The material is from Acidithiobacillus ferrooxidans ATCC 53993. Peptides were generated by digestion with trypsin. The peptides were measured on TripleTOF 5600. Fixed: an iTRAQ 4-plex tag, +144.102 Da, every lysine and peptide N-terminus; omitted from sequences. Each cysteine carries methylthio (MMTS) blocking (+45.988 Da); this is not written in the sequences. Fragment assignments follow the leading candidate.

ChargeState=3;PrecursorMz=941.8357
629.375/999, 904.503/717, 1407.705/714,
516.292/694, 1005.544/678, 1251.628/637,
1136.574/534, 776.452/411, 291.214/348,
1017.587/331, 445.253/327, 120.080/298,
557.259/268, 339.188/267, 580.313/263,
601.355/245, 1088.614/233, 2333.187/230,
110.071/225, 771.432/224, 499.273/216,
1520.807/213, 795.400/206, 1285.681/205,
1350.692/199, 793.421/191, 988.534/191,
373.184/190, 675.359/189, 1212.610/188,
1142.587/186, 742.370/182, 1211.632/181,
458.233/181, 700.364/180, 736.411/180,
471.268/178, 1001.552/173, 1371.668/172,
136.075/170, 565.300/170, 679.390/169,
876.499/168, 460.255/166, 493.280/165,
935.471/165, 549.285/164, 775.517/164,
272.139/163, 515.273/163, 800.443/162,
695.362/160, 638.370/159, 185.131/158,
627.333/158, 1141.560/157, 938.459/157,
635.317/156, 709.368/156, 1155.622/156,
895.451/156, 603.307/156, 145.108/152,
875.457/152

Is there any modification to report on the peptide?
Nope.

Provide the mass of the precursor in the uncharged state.
The calculation (m/z − 1.00728) × 3 returns 2822.485 Da.

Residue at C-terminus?
Arginine (R).

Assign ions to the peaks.
120.080 (Imm-F), 136.075 (Imm-Y), 145.108 (tag ion), 185.131 (int. AL), 445.253 (b3), 460.255 (int. QALF), 516.292 (b4), 565.300 (y4), 629.375 (b5), 776.452 (b6), 795.400 (y6), 895.451 (y16-NH3 2+), 904.503 (b7), 1005.544 (y8), 1017.587 (b8), 1088.614 (b9), 1136.574 (y9), 1251.628 (y10), 1285.681 (b11-H2O), 1350.692 (y11), 1407.705 (y12), 1520.807 (y13)

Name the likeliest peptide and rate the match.
TAQALFQLAQSLGVDMPITEQVYR
P(correct): 99%